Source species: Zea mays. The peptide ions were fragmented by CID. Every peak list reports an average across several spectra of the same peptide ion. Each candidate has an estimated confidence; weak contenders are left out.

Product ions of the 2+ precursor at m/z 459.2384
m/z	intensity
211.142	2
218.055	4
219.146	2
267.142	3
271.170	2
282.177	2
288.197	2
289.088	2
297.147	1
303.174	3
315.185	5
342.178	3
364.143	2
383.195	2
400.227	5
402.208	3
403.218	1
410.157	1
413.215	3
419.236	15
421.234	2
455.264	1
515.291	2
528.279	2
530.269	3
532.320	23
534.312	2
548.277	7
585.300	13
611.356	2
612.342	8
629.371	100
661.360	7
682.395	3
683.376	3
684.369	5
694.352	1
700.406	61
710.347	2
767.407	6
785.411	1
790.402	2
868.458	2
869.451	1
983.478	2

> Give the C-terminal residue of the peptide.
Arginine, R.

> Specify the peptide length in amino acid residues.
It has 8 residues.

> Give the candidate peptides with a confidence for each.
  GC(+57.02)APIMLR (0.99)

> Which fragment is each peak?
211.142 -> int. PI; 218.055 -> b2; 271.170 -> y2-NH3; 282.177 -> int. API; 288.197 -> y2; 289.088 -> b3; 315.185 -> y5^2+; 342.178 -> int. PIM; 402.208 -> y3-NH3; 403.218 -> y3-NH3 13C; 413.215 -> int. APIM; 419.236 -> y3; 455.264 -> int. PIML; 515.291 -> y4-NH3; 532.320 -> y4; 612.342 -> y5-NH3; 629.371 -> y5; 683.376 -> y6-NH3; 700.406 -> y6